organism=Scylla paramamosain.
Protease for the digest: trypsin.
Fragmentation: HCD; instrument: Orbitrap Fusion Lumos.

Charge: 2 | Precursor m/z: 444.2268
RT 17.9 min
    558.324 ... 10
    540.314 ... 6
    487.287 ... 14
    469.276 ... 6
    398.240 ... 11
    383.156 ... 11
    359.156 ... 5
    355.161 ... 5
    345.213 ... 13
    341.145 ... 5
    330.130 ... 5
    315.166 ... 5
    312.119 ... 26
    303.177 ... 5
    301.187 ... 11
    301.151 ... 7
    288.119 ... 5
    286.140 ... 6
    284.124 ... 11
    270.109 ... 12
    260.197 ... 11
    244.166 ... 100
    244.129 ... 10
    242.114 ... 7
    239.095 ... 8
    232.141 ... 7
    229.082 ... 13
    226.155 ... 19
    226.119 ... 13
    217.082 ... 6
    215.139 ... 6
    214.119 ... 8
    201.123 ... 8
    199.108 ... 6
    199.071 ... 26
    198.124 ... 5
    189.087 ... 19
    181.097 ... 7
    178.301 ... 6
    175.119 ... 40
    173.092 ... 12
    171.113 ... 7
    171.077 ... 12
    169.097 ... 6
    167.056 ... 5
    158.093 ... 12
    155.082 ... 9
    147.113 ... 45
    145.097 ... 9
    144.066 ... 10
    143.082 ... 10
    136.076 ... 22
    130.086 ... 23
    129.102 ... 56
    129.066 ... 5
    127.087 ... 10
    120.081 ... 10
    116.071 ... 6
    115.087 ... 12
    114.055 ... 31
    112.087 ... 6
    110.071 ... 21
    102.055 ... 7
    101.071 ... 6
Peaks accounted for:
- 114.055: b1
- 129.102: y1-H2O
- 130.086: y1-NH3
- 147.113: y1
- 214.119: AAA internal
- 226.119: TAA-H2O internal
- 226.155: y2-H2O
- 229.082: b2
- 244.129: TAA internal
- 244.166: y2
- 270.109: DTA-H2O internal
- 288.119: DTA internal
- 312.119: b3-H2O
- 315.166: TAAA internal
- 330.130: b3
- 345.213: y3
- 359.156: DTAA internal
- 383.156: b4-H2O
- 398.240: y4-H2O
- 469.276: y5-H2O
- 487.287: y5
- 540.314: y6-H2O
- 558.324: y6
Sequence: [Acetyl]-ADTAAATPK
Estimated confidence: 99%
Modified residues: acetylation on the N-terminus
Elemental formula: C37H62N10O15
Theoretical neutral mass: 886.4396 Da
Precursor error: -0.6 ppm
Intensity explained: 52%
Cleavages seen: 7 of 8
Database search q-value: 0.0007
Protein: Histone H1-like protein (D2DSM6)
Protein's organism: Scylla paramamosain
Precursor neutral mass: 886.439 Da